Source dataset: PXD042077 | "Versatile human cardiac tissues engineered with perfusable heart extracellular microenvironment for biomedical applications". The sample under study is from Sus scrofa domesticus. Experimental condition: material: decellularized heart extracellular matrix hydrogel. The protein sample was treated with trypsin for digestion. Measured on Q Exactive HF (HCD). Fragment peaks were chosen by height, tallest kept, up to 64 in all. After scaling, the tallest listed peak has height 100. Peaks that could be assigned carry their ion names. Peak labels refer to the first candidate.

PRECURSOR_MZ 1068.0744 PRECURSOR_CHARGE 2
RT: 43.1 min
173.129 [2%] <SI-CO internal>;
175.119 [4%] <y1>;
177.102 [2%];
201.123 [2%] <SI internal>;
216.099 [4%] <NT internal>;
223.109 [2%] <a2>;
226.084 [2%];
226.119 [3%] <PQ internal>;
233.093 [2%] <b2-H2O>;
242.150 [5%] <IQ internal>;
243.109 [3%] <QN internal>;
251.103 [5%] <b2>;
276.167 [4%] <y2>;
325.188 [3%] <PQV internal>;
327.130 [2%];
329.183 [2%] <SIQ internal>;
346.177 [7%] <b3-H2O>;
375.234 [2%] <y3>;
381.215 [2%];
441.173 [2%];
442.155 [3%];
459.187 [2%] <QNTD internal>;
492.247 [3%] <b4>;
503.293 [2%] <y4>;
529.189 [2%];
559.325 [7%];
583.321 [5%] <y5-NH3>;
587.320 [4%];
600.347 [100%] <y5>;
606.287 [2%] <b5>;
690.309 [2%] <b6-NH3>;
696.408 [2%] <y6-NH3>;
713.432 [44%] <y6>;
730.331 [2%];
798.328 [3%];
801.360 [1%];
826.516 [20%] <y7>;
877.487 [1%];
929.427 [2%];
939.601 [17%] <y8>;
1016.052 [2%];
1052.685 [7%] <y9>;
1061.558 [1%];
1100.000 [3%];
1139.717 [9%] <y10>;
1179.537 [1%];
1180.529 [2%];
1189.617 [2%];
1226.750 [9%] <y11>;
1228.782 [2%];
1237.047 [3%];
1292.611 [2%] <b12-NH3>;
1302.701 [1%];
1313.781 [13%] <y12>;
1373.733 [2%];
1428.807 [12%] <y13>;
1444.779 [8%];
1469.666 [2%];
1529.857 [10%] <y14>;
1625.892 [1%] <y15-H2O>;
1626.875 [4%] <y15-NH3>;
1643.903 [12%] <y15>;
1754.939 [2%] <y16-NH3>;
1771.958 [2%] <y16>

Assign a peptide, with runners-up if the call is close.
* YSIQNTDSSSLLIIPQVTR, 0.99

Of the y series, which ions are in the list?
y1, y2, y3, y4, y5, y6, y7, y8, y9, y10, y11, y12, y13, y14, y15 and y16.

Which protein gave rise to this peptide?
Titin (A0A480SN35), residues 22093 to 22111 (not unique: other genes encoding it, 18).